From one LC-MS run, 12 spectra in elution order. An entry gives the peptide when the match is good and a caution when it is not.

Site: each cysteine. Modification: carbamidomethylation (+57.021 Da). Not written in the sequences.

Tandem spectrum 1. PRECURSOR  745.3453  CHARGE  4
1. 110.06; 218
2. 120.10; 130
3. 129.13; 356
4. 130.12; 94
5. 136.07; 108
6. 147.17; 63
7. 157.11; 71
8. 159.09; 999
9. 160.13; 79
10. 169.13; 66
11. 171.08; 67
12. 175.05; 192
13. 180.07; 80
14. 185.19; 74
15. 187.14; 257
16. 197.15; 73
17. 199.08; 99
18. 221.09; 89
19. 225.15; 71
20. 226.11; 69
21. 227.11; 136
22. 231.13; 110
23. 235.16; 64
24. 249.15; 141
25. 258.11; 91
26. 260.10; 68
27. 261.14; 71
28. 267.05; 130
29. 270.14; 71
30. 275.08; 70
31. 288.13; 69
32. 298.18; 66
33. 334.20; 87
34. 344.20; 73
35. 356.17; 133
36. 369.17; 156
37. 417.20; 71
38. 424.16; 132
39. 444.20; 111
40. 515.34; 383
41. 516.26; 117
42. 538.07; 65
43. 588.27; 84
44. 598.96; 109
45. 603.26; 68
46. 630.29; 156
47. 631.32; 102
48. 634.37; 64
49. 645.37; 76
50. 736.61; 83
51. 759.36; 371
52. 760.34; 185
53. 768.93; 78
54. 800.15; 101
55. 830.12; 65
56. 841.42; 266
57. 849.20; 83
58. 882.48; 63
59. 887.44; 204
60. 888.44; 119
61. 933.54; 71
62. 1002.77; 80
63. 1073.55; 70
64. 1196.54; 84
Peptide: SVM(ox)TFGISHHTDDTGSDTWKEDGLVAR
How sure: 99%
Formula: C126H192N36O46S
Ion assignments: 175.05 -> y1+ | 515.34 -> y5+ | 258.11 -> y5++ | 630.29 -> y6+ | 759.36 -> y7+ | 887.44 -> y8+ | 444.20 -> y8++ | 1073.55 -> y9+ | 645.37 -> y11++ | 933.54 -> y17++ | 187.14 -> b2+ | 334.20 -> b3+ | 157.11 -> y1-H2O+ | 169.13 -> b2-H2O+ | 417.20 -> b4-H2O+ | 1196.54 -> b11-H2O+ | 110.06 -> imm(H) | 120.10 -> imm(F) | 159.09 -> imm(W) | 516.26 -> y5+ 13C | 760.34 -> y7+ 13C | 888.44 -> y8+ 13C

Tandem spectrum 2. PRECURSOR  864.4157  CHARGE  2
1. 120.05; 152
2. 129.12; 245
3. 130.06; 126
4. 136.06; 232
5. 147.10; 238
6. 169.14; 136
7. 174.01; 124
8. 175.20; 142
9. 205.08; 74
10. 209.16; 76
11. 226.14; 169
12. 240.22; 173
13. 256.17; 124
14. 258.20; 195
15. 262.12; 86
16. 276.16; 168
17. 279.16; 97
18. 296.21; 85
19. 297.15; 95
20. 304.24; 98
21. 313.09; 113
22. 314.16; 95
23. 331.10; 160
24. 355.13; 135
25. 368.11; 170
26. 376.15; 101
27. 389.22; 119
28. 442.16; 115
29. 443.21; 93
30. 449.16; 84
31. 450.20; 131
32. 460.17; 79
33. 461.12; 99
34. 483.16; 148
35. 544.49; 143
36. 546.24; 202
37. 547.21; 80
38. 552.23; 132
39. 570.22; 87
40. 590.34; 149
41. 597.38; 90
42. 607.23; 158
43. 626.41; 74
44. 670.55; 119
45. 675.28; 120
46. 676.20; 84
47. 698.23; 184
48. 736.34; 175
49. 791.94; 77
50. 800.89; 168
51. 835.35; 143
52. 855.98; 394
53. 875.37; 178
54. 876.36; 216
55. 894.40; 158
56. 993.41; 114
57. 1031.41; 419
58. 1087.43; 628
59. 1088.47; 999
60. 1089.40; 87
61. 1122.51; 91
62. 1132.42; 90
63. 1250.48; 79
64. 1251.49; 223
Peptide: SSVGFYPDTVEGNLSR
How sure: 99%
Formula: C75H114N20O27
Ion assignments: 262.12 -> y2+ | 546.24 -> y5+ | 675.28 -> y6+ | 875.37 -> y8+ | 1087.43 -> y10+ | 544.49 -> y10++ | 1250.48 -> y11+ | 331.10 -> b4+ | 256.17 -> b3-H2O+ | 313.09 -> b4-H2O+ | 460.17 -> b5-H2O+ | 835.35 -> b8-H2O+ | 147.10 -> a2+ | 450.20 -> a5+ | 175.20 -> y1+ or b2+ | 120.05 -> imm(F) | 136.06 -> imm(Y) | 547.21 -> y5+ 13C

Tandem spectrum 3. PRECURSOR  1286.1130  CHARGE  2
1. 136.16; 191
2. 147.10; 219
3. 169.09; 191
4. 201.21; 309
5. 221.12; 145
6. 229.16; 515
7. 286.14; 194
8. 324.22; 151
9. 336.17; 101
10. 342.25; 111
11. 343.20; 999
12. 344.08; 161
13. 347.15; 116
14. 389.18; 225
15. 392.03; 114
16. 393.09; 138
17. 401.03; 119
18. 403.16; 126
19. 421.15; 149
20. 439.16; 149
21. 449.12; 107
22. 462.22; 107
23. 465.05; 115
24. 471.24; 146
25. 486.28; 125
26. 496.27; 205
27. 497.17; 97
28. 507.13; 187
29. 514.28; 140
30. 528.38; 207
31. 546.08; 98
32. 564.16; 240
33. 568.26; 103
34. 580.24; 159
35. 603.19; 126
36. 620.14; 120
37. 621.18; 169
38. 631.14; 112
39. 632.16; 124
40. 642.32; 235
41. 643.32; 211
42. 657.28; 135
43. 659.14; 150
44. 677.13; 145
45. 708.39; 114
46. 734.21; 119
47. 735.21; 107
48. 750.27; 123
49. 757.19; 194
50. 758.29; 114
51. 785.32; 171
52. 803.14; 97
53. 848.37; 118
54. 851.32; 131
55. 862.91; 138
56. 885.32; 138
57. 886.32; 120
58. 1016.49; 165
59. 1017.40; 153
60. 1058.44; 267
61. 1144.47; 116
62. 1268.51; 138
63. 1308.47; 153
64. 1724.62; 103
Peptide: EVIDGYGNPATFYQMQDNGKPVK
How sure: 99%
Formula: C114H171N29O37S
Ion assignments: 147.10 -> y1+ | 343.20 -> y3+ | 471.24 -> y4+ | 528.38 -> y5+ | 642.32 -> y6+ | 885.32 -> y8+ | 1144.47 -> y10+ | 229.16 -> b2+ | 342.25 -> b3+ | 514.28 -> b5+ | 734.21 -> b7+ | 848.37 -> b8+ | 324.22 -> b3-H2O+ | 439.16 -> b4-H2O+ | 496.27 -> b5-H2O+ | 201.21 -> a2+ | 486.28 -> a5+ | 1016.49 -> b10+ or y9+ | 136.16 -> imm(Y)

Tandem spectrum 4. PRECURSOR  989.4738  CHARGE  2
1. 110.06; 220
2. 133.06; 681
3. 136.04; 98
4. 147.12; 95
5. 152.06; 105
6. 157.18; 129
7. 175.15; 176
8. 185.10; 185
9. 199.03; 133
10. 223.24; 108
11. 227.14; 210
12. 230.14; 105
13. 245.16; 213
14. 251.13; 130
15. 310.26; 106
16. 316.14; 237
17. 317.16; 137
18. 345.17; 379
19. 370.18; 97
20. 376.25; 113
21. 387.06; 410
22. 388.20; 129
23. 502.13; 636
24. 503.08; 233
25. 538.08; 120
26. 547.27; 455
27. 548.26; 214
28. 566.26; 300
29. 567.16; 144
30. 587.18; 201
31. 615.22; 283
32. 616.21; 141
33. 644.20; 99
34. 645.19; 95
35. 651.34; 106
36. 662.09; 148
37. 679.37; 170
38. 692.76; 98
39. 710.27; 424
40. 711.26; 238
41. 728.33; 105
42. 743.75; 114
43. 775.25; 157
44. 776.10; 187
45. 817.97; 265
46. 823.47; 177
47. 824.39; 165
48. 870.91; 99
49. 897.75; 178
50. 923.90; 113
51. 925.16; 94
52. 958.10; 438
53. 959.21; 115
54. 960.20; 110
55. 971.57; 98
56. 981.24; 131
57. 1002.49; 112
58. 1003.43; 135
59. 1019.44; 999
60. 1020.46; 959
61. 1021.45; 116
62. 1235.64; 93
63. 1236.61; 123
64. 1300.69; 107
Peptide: IACPECDIPVIYGNTQK
How sure: 99%
Formula: C85H136N22O28S2
Ion assignments: 147.12 -> y1+ | 376.25 -> y3+ | 547.27 -> y5+ | 710.27 -> y6+ | 823.47 -> y7+ | 1019.44 -> y9+ | 185.10 -> b2+ | 345.17 -> b3+ | 1002.49 -> y9-NH3+ | 157.18 -> a2+ | 136.04 -> imm(Y) | 548.26 -> y5+ 13C | 711.26 -> y6+ 13C

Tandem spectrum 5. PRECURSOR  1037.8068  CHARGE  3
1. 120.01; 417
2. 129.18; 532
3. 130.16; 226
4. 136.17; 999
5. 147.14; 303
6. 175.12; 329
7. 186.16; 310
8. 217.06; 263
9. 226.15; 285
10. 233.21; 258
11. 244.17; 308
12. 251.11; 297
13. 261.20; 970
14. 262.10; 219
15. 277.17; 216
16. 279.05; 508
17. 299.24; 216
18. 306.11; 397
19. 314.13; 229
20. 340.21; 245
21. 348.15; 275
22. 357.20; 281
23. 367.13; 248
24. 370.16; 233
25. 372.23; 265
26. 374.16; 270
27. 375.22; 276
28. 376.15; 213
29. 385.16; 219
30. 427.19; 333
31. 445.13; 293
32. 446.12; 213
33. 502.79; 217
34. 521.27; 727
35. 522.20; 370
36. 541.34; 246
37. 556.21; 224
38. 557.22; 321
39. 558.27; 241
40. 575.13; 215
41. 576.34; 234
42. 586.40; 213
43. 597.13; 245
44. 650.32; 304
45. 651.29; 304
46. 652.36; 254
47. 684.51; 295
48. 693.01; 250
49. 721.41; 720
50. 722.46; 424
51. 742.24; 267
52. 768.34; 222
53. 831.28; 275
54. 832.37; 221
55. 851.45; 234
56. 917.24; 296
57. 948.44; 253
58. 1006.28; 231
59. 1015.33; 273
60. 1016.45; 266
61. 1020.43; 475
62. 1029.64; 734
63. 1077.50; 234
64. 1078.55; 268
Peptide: YDYDGKPNQSFSAVSCSQENIAEFINK
How sure: 90%
Formula: C135H199N35O48S
Ion assignments: 147.14 -> y1+ | 261.20 -> y2+ | 374.16 -> y3+ | 521.27 -> y4+ | 650.32 -> y5+ | 721.41 -> y6+ | 948.44 -> y8+ | 1077.50 -> y9+ | 279.05 -> b2+ | 557.22 -> b4+ | 742.24 -> b6+ | 541.34 -> b9++ | 129.18 -> y1-H2O+ | 244.17 -> y2-NH3+ | 357.20 -> y3-NH3+ | 251.11 -> a2+ | 120.01 -> imm(F) | 136.17 -> imm(Y) | 722.46 -> y6+ 13C

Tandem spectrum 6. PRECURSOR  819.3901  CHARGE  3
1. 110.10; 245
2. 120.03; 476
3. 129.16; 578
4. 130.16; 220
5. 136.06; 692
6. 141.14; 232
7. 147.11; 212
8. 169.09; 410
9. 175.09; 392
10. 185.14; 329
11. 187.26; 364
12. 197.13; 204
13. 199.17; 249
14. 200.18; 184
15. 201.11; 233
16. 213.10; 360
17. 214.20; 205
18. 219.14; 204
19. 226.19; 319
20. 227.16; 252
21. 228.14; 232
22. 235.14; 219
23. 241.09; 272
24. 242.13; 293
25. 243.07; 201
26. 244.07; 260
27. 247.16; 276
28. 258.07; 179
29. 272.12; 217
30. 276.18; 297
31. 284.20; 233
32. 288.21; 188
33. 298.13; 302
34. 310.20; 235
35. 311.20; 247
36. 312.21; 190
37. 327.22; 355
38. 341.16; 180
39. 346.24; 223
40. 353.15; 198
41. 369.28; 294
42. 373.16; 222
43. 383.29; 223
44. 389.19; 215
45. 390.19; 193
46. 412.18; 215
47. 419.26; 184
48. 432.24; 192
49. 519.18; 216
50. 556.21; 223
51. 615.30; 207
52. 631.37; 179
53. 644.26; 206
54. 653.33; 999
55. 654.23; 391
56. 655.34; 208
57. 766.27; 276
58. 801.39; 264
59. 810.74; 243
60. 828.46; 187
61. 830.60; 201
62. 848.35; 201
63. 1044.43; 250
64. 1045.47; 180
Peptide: AGLPVNGPCEMSAQDYLPHMLR
How sure: 90%
Formula: C105H166N30O32S3
Ion assignments: 175.09 -> y1+ | 288.21 -> y2+ | 419.26 -> y3+ | 556.21 -> y4+ | 653.33 -> y5+ | 327.22 -> y5++ | 766.27 -> y6+ | 1044.43 -> y8+ | 129.16 -> b2+ | 242.13 -> b3+ | 848.35 -> b9-H2O+ | 311.20 -> a4+ | 110.10 -> imm(H) | 136.06 -> imm(Y) | 654.23 -> y5+ 13C | 1045.47 -> y8+ 13C

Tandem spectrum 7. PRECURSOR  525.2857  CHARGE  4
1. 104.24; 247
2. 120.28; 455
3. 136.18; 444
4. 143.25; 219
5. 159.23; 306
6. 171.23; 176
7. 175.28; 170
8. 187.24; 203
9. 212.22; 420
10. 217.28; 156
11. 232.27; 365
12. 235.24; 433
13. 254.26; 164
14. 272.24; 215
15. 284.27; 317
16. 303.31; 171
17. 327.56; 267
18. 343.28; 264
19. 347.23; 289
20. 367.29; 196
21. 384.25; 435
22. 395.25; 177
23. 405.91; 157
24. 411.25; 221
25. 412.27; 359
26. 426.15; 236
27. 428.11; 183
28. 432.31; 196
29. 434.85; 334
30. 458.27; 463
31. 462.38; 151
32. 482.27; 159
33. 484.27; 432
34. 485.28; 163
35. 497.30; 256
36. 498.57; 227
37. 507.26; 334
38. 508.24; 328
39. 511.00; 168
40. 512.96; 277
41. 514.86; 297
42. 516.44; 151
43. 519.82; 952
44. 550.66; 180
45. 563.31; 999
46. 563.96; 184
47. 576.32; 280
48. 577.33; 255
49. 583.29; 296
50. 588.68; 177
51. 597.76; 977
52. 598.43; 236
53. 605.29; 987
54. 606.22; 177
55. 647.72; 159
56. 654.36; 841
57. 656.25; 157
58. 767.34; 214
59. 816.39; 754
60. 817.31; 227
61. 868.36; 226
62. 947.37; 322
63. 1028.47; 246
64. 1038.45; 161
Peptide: M(ox)ILCAIAGGLITTLFNFAR
How sure: 90%
Formula: C95H156N24O25S2
Ion assignments: 175.28 -> y1+ | 507.26 -> y4+ | 254.26 -> y4++ | 654.36 -> y5+ | 767.34 -> y6+ | 384.25 -> y6++ | 868.36 -> y7+ | 434.85 -> y7++ | 598.43 -> y10++ | 605.29 -> b5+ | 120.28 -> imm(F) | 606.22 -> b5+ 13C

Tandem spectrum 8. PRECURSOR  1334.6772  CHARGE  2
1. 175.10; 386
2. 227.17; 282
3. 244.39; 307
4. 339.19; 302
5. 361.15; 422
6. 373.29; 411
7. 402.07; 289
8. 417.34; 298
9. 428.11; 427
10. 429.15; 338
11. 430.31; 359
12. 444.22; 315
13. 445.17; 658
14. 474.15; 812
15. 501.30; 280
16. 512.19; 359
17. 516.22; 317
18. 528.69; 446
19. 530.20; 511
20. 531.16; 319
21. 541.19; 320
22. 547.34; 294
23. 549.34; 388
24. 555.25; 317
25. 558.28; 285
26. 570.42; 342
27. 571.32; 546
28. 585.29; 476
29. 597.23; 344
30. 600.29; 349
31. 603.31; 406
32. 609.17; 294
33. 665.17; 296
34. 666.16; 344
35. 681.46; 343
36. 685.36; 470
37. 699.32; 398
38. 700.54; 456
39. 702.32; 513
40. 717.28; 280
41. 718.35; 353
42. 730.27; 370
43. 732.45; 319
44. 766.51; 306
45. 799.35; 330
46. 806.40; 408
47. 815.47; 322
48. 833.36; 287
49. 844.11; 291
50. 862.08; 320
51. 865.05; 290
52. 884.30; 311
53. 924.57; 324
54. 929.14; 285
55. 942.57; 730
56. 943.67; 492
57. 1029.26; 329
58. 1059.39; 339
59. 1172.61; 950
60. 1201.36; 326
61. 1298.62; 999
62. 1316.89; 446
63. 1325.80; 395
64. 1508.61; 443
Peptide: NCIGAADLMLTPLPPATVDFHSSLK
How sure: 99%
Formula: C118H190N30O36S2
Ion assignments: 571.32 -> y5+ | 718.35 -> y6+ | 833.36 -> y7+ | 1298.62 -> y12+ | 1508.61 -> y14+ | 862.08 -> y16++ | 445.17 -> b4+ | 516.22 -> b5+ | 702.32 -> b7+ | 815.47 -> b8+ | 1059.39 -> b10+ | 428.11 -> b4-NH3+ | 1325.80 -> p-H2O++

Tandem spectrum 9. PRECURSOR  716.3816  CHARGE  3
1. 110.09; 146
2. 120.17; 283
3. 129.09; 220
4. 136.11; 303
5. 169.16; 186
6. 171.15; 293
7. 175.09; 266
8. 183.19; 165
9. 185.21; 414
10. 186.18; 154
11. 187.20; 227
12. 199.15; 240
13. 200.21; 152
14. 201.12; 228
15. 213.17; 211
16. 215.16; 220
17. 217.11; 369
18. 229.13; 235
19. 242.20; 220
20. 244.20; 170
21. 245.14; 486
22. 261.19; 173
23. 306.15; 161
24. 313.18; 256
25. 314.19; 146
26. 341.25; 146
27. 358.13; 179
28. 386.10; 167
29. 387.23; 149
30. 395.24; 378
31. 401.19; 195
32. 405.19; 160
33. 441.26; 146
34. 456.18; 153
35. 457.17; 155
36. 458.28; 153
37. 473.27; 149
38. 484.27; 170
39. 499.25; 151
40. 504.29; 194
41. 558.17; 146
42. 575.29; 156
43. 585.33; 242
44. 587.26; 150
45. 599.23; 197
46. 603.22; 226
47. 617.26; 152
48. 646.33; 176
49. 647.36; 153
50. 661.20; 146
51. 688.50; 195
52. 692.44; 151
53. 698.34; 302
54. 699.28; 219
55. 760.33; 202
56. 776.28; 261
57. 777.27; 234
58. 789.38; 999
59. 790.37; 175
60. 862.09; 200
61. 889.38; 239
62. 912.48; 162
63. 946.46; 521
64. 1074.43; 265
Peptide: VAAQLYWQGEVIPGEIAFR
How sure: 90%
Formula: C101H151N25O27
Ion assignments: 175.09 -> y1+ | 692.44 -> y6+ | 789.38 -> y7+ | 395.24 -> y7++ | 889.38 -> y15++ | 171.15 -> b2+ | 242.20 -> b3+ | 646.33 -> b6+ | 617.26 -> y5-H2O+ | 120.17 -> imm(F) | 136.11 -> imm(Y) | 790.37 -> y7+ 13C

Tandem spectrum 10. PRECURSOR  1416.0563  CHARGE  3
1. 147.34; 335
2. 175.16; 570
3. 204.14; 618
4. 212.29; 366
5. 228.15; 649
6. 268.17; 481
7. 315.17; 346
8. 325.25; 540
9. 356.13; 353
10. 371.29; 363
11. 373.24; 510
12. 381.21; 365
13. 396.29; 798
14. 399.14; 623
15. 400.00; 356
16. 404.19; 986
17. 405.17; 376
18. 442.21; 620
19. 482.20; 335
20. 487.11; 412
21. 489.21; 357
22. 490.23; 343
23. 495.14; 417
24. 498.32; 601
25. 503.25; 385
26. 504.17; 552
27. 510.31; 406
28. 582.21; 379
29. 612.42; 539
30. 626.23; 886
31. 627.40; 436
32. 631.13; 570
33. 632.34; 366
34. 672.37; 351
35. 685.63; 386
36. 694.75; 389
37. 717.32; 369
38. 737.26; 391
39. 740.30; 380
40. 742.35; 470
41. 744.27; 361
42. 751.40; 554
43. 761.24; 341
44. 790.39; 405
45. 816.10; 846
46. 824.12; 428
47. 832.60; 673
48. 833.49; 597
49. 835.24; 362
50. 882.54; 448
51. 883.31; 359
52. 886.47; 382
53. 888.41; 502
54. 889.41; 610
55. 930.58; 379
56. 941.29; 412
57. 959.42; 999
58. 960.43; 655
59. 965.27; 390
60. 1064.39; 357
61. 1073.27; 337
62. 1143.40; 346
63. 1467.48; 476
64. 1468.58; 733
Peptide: EEVM(ox)LTCRPGQALYVINPSTLVQYPLNAIAEQQVAEGK
How sure: 90%
Formula: C186H301N49O60S2
Ion assignments: 204.14 -> y2+ | 404.19 -> y4+ | 503.25 -> y5+ | 888.41 -> y8+ | 959.42 -> y9+ | 694.75 -> b12++ | 751.40 -> b13++ | 882.54 -> b15++ | 487.11 -> b4-H2O+ | 405.17 -> y4+ 13C | 960.43 -> y9+ 13C

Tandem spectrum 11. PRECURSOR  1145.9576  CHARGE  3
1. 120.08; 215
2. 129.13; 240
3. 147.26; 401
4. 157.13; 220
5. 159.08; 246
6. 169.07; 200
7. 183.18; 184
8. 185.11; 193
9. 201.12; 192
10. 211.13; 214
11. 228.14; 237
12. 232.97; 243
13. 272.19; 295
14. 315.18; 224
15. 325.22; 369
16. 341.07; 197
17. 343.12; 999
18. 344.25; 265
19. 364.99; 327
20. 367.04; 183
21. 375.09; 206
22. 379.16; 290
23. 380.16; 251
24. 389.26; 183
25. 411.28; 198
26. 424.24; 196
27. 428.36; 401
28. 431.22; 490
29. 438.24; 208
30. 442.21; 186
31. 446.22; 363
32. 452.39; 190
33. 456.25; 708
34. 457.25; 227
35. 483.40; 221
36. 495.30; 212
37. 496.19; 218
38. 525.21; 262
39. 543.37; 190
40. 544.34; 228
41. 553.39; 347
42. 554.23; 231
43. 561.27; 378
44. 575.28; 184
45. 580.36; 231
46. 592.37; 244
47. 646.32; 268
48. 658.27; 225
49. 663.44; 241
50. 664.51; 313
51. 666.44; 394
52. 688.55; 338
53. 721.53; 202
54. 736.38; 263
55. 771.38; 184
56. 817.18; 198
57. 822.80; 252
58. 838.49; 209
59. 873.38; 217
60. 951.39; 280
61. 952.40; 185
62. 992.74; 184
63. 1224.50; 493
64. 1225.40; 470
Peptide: AITGLPLPAPVINAPSVM(ox)INLIGSELNYDWLK
How sure: 90%
Formula: C159H255N37O45S
Ion assignments: 147.26 -> y1+ | 446.22 -> y3+ | 561.27 -> y4+ | 838.49 -> y6+ | 951.39 -> y7+ | 1224.50 -> y10+ | 185.11 -> b2+ | 343.12 -> b4+ | 456.25 -> b5+ | 553.39 -> b6+ | 666.44 -> b7+ | 129.13 -> y1-H2O+ | 544.34 -> y4-NH3+ | 325.22 -> b4-H2O+ | 438.24 -> b5-H2O+ | 157.13 -> a2+ | 315.18 -> a4+ | 159.08 -> imm(W) | 457.25 -> b5+ 13C | 952.40 -> y7+ 13C | 1225.40 -> y10+ 13C

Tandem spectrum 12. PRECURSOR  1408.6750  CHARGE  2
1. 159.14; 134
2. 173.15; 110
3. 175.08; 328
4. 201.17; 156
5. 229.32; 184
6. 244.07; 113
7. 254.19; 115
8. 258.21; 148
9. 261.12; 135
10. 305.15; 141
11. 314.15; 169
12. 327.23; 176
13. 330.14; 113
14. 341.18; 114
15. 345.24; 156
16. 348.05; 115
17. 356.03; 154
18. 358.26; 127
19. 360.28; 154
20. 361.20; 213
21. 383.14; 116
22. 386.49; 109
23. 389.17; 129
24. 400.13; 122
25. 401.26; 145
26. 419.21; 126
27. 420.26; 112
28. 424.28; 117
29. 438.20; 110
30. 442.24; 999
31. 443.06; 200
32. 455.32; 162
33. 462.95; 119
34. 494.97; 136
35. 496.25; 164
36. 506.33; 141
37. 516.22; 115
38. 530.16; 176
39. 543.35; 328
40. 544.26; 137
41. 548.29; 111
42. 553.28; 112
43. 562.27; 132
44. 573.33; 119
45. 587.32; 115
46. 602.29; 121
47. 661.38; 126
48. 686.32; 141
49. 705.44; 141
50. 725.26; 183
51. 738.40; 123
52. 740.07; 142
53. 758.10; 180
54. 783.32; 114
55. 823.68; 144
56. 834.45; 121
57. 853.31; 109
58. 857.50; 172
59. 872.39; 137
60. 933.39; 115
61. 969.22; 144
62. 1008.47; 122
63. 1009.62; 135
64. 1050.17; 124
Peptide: AEIFSLFAENNM(ox)ELTDSTMLTPGIR
How sure: 45%
Other possibilities: AEIFSLFAENNMELTDSTM(ox)LTPGIR (25%); AEIFSLFAENNMELTDSTM(ox)LTPGLR (25%)
Ion assignments, taking the likeliest candidate: 175.08 -> y1+ | 345.24 -> y3+ | 442.24 -> y4+ | 543.35 -> y5+ | 201.17 -> b2+ | 314.15 -> b3+ | 548.29 -> b5+ | 661.38 -> b6+ | 1008.47 -> b9+ | 327.23 -> y3-H2O+ | 424.28 -> y4-H2O+ | 173.15 -> a2+ | 443.06 -> y4+ 13C | 544.26 -> y5+ 13C

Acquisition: The specimen is from Salmonella phage SPN3US. The sample: material: cells; medium: M9CA medium with glucose. Peptides were generated by digestion with trypsin. Note that the instrument was Orbitrap Fusion Lumos. Fragment tolerance: 0.5 m/z.